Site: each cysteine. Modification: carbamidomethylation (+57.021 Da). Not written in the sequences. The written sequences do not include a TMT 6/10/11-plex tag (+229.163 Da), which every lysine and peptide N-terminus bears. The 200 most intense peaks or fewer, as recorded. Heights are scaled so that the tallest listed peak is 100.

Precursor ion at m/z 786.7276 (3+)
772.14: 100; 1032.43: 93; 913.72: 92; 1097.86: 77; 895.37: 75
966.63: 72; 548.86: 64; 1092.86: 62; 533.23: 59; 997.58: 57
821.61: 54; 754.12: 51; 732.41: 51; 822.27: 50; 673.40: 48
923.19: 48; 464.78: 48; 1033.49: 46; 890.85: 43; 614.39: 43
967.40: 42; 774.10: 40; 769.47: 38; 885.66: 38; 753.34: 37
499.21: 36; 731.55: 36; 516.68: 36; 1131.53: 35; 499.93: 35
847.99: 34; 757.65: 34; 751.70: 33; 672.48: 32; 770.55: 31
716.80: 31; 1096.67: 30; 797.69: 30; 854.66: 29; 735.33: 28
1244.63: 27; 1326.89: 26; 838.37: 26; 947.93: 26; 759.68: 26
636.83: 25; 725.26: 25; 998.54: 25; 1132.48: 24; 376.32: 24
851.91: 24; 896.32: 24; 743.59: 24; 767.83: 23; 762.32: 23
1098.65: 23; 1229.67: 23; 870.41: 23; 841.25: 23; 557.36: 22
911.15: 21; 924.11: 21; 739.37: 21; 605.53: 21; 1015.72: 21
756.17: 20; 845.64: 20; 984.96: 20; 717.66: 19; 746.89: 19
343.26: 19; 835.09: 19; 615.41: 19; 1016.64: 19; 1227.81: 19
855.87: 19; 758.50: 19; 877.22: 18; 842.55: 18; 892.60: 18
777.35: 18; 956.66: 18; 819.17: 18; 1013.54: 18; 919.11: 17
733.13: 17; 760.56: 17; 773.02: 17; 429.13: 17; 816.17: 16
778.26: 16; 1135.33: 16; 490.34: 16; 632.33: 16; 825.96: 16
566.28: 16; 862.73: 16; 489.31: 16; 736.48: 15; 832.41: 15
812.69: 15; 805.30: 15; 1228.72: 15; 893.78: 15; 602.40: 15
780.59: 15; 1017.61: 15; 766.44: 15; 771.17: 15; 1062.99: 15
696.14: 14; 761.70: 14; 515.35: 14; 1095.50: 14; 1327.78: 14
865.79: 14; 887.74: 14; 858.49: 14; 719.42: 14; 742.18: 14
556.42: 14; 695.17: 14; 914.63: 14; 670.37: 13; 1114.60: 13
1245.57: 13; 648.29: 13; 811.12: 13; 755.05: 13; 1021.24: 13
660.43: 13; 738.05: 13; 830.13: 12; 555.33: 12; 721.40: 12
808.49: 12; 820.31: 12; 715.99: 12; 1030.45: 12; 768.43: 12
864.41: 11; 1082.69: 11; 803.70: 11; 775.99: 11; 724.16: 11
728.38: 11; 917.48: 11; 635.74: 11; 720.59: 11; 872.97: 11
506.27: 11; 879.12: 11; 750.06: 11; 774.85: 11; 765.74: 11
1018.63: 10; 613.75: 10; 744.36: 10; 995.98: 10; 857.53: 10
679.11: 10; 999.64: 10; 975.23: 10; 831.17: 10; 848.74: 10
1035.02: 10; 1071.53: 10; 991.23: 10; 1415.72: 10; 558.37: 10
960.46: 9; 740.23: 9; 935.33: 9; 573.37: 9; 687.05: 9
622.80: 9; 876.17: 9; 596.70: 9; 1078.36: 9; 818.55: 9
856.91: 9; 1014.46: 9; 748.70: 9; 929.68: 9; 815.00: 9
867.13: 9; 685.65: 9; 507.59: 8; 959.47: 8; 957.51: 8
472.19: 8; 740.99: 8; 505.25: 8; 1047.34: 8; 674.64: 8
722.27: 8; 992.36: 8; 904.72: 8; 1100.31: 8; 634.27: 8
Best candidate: AITVENASVLVHCSDGWDR
P(correct): 0.99
Other possibilities: nothing close
Molecular formula: C98[13C]4H161N28[15N]O33S | Error: -1.1 ppm | Share of listed intensity explained: 24% | Bond coverage: 14 of 18 | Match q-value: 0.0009 | Taxon: Homo sapiens | Observed mass: 2357.161 Da | Order not fixed by the main ion series: A1-T3, G16-D18
Assignments:
y8	1032.43
b15++	913.72
y7	895.37
b9-H2O++	548.86
b18++	1092.86
y4	533.23
b12++	732.41
y8 13C	1033.49
b4 or b10++	614.39
y9	1131.53
y13++	751.70
y11++	672.48
y6	735.33
y10	1244.63
y9 13C	1132.48
y7 13C	896.32
b5	743.59
b8	1015.72
b10	1227.81
y9++	566.28
y6 13C	736.48
b13++	812.69
b10 13C	1228.72
b3	515.35
b9	1114.60
y10 13C	1245.57
y5	648.29
y14++	808.49
y12++	715.99
y15++	872.97
b6	857.53
y10++	622.80
b15-H2O++	904.72

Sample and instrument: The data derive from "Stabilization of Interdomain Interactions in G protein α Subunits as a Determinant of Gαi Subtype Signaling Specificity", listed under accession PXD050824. Taxonomy: Homo sapiens. enzyme=trypsin. Fragmentation: CID; instrument: Orbitrap Fusion. Low-resolution MS/MS; allow 0.5 m/z on fragment masses.